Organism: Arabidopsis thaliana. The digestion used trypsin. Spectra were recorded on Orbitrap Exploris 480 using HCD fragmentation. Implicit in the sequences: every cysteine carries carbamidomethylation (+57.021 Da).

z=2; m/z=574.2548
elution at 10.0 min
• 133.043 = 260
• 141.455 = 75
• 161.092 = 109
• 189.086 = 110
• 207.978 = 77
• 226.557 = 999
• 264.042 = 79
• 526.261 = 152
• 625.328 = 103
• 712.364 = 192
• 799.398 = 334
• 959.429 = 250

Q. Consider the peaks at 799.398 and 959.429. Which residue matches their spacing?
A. Gap: 160.031 | Match: cysteine (C) with carbamidomethylation | Residue mass: 160.031

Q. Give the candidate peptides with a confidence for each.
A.
#1 TSCSSVSYTR	0.99

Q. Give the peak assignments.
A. imm. C(cam) 133.043; a2 161.092; b2 189.086; y4 526.261; y5 625.328; y6 712.364; y7 799.398; y8 959.429

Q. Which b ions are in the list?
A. b2.

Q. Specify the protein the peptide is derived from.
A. Embryo-specific protein ATS3A (ATS3A, Q681K2), residues 56 to 65 (other genes whose proteins hold it: 3).

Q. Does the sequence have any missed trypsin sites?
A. No missed sites.